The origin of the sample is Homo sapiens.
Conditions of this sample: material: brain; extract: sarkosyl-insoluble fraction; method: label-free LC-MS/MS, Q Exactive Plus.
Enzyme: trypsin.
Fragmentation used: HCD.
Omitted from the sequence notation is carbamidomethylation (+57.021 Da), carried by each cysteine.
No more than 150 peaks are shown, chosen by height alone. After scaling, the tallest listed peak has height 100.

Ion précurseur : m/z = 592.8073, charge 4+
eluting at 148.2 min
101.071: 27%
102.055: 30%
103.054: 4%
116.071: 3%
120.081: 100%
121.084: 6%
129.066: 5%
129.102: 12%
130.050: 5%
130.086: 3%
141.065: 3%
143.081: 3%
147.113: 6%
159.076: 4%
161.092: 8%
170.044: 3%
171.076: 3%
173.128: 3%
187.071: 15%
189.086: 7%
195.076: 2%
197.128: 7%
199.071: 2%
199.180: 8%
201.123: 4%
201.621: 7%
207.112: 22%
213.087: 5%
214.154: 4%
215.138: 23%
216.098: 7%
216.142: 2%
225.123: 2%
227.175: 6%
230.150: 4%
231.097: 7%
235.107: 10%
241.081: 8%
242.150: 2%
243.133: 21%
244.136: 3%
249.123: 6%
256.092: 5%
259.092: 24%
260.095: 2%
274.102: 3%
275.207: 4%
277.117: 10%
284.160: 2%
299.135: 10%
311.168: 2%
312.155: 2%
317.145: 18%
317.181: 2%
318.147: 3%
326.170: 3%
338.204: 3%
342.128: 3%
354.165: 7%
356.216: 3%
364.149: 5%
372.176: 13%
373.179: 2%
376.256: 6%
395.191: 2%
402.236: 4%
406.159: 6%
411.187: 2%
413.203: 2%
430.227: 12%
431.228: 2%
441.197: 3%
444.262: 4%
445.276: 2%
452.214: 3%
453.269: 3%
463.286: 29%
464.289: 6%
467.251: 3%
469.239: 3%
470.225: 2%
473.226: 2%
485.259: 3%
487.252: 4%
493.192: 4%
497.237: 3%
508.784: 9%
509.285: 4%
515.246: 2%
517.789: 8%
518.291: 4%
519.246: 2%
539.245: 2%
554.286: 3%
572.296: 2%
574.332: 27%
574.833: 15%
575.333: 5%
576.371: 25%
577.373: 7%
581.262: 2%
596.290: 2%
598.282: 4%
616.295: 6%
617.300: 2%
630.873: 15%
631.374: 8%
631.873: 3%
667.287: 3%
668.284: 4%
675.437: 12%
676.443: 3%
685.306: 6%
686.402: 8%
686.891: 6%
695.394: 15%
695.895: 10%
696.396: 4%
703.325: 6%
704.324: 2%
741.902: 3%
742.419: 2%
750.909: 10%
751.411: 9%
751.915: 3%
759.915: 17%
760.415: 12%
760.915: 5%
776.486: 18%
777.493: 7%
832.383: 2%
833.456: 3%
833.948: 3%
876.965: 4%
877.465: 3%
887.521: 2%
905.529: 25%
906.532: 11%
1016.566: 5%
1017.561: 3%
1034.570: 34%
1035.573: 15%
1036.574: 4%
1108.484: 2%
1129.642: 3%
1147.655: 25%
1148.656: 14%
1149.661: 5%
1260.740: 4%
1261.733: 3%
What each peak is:
147.113  y1
275.207  y2
376.256  y3
463.286  y4
576.371  y5
675.437  y6
776.486  y7
905.529  y8
453.269  y8++
1034.570  y9
517.789  y9++
1147.655  y10
574.332  y10++
1260.740  y11
630.873  y11++
695.394  y12++
759.915  y13++
833.456  y14++
876.965  y15++
189.086  b2
317.145  b3
430.227  b4
487.252  b5
616.295  b6
703.325  b7
1108.484  b10
129.102  y1-H2O
130.086  y1-NH3
445.276  y4-H2O
887.521  y8-H2O
444.262  y8-H2O++
1016.566  y9-H2O
508.784  y9-H2O++
1129.642  y10-H2O
750.909  y13-H2O++
171.076  b2-H2O
299.135  b3-H2O
413.203  b4-NH3
469.239  b5-H2O
470.225  b5-NH3
598.282  b6-H2O
832.383  b8-H2O
161.092  a2
402.236  a4
159.076  internal GE-CO
173.128  internal TV-CO
187.071  internal GE
199.180  internal IL-CO
201.123  internal TV
207.112  internal SF-CO
213.087  internal ET-H2O
214.154  internal QI-CO
215.138  internal EI-CO
216.098  internal SQ
225.123  internal EI-H2O
227.175  internal IL
230.150  internal TK
231.097  internal ET
235.107  internal SF
241.081  internal EE-H2O
242.150  internal QI
243.133  internal EI
249.123  internal FE-CO
256.092  internal GES-H2O
259.092  internal EE
274.102  internal GES
277.117  internal FE
317.181  internal STK
354.165  internal EEI-H2O
356.216  internal EIL
364.149  internal ESF
372.176  internal EEI
406.159  internal FEE
473.226  internal LEET
485.259  internal EEIL
493.192  internal ESFE
519.246  internal FEEI
101.071  Q immonium
102.055  E immonium
120.081  F immonium
121.084  F immonium isotope
216.142  internal EI-CO isotope
244.136  internal EI isotope
260.095  internal EE isotope
318.147  b3 isotope
373.179  internal EEI isotope
431.228  b4 isotope
464.289  y4 isotope
509.285  y9-H2O++ isotope
518.291  y9++ isotope
574.833  y10++ isotope
575.333  y10++ 2nd isotope
577.373  y5 isotope
617.300  b6 isotope
631.374  y11++ isotope
631.873  y11++ 2nd isotope
676.443  y6 isotope
695.895  y12++ isotope
696.396  y12++ 2nd isotope
704.324  b7 isotope
751.411  y13-H2O++ isotope
751.915  y13-H2O++ 2nd isotope
760.415  y13++ isotope
760.915  y13++ 2nd isotope
777.493  y7 isotope
877.465  y15++ isotope
906.532  y8 isotope
1017.561  y9-H2O isotope
1035.573  y9 isotope
1036.574  y9 2nd isotope
1148.656  y10 isotope
1149.661  y10 2nd isotope
1261.733  y11 isotope
Proposed peptides: {"TSQIGESFEEILEETVISTKK": "99%"}
Mods: none
Calculated monoisotopic mass: 2367.2057 Da
Error: -2.4 ppm
Explained intensity: 89%
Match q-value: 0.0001
Order not fixed by the main ion series: T1-S2